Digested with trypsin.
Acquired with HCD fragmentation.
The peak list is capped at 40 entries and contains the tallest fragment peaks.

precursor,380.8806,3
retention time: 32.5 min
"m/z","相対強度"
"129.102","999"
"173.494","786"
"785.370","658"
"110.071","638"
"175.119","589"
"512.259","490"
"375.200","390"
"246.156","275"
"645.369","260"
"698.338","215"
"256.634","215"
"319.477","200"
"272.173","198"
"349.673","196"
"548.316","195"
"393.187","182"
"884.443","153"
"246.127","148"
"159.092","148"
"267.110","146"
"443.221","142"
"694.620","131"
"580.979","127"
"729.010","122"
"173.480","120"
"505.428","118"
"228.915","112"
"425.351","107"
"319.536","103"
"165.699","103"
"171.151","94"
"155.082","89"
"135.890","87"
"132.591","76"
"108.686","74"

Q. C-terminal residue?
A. R, that is, arginine.

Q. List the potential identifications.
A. KKVSWHEAR (99%)

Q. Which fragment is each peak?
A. {"imm(H)": 110.071, "b2++": 129.102, "imm(W)": 159.092, "y1": 175.119, "y2": 246.156, "y4++": 256.634, "HE internal": 267.110, "y5++": 349.673, "y3": 375.200, "y6++": 393.187, "y4": 512.259, "y5": 698.338, "y6": 785.370, "y7": 884.443}

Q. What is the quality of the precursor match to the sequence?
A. theoretical_mz=380.8806; error=0.0 ppm.

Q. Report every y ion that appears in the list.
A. y1, y2, y3, y4, y5, y6 and y7.

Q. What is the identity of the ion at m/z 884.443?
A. The identity of the m/z 884.443 peak is y7: the last 7 residues (VSWHEAR), charge 1+.

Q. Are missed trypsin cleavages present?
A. The sequence shows 2: after K1 and K2.